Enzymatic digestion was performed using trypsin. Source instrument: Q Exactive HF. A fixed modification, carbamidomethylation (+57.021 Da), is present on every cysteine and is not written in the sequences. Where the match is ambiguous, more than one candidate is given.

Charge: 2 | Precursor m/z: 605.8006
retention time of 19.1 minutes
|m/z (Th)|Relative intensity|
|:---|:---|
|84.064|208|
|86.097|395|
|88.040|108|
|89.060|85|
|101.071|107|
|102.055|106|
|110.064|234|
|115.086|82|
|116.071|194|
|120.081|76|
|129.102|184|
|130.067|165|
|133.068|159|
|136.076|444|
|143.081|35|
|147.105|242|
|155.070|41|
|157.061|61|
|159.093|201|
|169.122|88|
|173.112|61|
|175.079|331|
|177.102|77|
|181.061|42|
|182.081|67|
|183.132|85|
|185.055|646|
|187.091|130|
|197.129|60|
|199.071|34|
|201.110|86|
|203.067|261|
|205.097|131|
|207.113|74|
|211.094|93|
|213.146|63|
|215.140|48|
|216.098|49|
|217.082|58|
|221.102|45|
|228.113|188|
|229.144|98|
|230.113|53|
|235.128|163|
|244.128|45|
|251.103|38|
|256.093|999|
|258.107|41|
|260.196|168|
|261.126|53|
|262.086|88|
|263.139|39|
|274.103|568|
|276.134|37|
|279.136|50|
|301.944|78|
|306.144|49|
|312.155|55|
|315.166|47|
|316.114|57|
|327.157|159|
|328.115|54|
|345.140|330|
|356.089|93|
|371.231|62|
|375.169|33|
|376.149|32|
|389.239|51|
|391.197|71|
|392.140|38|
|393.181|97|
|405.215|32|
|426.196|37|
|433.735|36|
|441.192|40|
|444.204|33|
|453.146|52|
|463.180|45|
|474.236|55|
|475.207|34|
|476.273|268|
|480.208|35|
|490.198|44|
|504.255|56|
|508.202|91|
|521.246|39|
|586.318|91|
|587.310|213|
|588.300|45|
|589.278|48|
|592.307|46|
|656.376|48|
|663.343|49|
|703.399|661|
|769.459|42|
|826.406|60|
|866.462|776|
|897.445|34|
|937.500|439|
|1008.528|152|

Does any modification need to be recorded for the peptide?
No, none.

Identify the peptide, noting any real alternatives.
DSAAYVQSELK - 99%

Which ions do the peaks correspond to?
86.097 [immonium L/I], 88.040 [a1], 101.071 [immonium Q], 102.055 [immonium E], 115.086 [internal AA-CO], 129.102 [y1-H2O], 136.076 [immonium Y], 143.081 [internal AA], 185.055 [b2-H2O], 199.071 [internal SE-H2O], 203.067 [b2], 216.098 [internal QS], 217.082 [internal SE], 230.113 [internal SAA], 256.093 [b3-H2O], 260.196 [y2], 263.139 [internal YV], 274.103 [b3], 306.144 [internal AAY], 315.166 [internal VQS], 345.140 [b4], 371.231 [y3-H2O], 389.239 [y3], 391.197 [internal YVQ], 405.215 [internal AAYV], 433.735 [y7(2+)], 476.273 [y4], 480.208 [a5], 490.198 [b5-H2O], 508.202 [b5], 586.318 [y5-H2O], 703.399 [y6], 866.462 [y7], 937.500 [y8], 1008.528 [y9]

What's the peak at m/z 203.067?
The ion b2 gives the peak at m/z 203.067; it corresponds to the first 2 residues (DS), charge 1+.

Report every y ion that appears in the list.
y2, y3, y4, y6, y7, y8 and y9.

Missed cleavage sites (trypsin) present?
No.